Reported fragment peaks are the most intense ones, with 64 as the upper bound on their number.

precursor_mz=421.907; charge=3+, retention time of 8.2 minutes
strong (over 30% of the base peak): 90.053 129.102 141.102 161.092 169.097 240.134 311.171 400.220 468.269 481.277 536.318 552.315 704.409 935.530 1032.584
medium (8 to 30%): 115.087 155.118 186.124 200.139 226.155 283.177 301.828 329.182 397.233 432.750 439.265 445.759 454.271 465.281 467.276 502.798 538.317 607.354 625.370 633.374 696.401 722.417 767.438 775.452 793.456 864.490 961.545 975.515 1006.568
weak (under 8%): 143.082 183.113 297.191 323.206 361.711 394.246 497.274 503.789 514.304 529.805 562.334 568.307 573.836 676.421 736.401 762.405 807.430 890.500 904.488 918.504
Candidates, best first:
1. KAEAPKPAAAPAAA - 0.99
Chemical formula: C56H94N16O17
Calculated mass: 1262.6983 Da
Intensity explained: 67%
Bond coverage: 12 of 13
Specificity: one end was not made by the enzyme
Labelled peaks: {"141.102": "internal AP-CO", "143.082": "y_2-H2O", "161.092": "y_2", "169.097": "internal AP", "183.113": "b_2-NH3", "200.139": "b_2", "226.155": "internal PK", "240.134": "b_5-H2O++", "297.191": "internal APK", "311.171": "b_3-H2O", "323.206": "internal PKP", "329.182": "b_3", "361.711": "b_7++", "394.246": "internal APKP", "397.233": "b_8++", "400.220": "b_4", "432.750": "b_9++", "465.281": "internal PKPAA", "468.269": "b_10++", "497.274": "b_5", "536.318": "internal PKPAAA", "552.315": "b_12++", "568.307": "y_13++", "607.354": "b_6-H2O", "625.370": "b_6", "704.409": "b_7-H2O", "722.417": "b_7", "767.438": "y_9", "775.452": "b_8-H2O", "793.456": "b_8", "864.490": "b_9", "918.504": "b_10-NH3", "935.530": "b_10", "1032.584": "b_11"}

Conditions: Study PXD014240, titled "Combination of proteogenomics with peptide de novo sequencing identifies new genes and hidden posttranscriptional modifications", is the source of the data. Source organism: Sordaria macrospora. Conditions of this sample: strain: R19027 (wild type); genotype: wild type; genome: PRJNA391581; material: mycelium; time: 7 days; medium: BMM liquid medium; method: trypsin digestion, pH 8. Protein cleavage by trypsin.